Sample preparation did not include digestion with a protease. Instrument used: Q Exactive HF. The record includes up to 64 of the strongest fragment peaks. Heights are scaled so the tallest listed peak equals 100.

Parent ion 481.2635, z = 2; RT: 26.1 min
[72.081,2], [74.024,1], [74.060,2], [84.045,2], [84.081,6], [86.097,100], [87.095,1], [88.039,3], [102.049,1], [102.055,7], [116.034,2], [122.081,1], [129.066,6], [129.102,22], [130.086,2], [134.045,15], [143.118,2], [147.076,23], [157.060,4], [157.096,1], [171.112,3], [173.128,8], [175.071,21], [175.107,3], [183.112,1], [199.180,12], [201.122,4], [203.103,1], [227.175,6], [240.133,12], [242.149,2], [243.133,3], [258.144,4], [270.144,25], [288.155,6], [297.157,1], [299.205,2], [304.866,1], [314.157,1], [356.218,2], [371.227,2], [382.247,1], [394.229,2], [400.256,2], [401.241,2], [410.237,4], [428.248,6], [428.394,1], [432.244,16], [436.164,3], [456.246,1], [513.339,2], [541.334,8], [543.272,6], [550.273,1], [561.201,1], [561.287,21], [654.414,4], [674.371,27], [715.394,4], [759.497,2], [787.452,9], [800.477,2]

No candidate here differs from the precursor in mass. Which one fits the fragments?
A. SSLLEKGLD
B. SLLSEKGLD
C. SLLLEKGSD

A - SSLLEKGLD. Matched b and y fragment ions: 10 for A, 6 for B and 3 for C.

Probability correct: 99%
Ions assigned:
- 84.045: imm E-H2O
- 84.081: imm K-NH3
- 86.097: imm L/I
- 88.039: imm D
- 102.055: imm E
- 116.034: y1-H2O
- 134.045: y1
- 143.118: int GL-CO
- 147.076: a2
- 157.060: b2-H2O
- 171.112: int GL
- 173.128: int SL-CO
- 175.071: b2
- 183.112: int SL-H2O
- 199.180: int LL-CO
- 201.122: int SL
- 227.175: int LL
- 240.133: int EK-H2O
- 243.133: int LE
- 258.144: int EK
- 270.144: b3-H2O
- 288.155: b3
- 299.205: int KGL
- 356.218: int LLE
- 371.227: int LEK
- 394.229: y7 2+
- 401.241: b4
- 428.248: int LEKG
- 432.244: y4
- 543.272: y5-H2O
- 561.287: y5
- 674.371: y6
- 715.394: b7
- 787.452: y7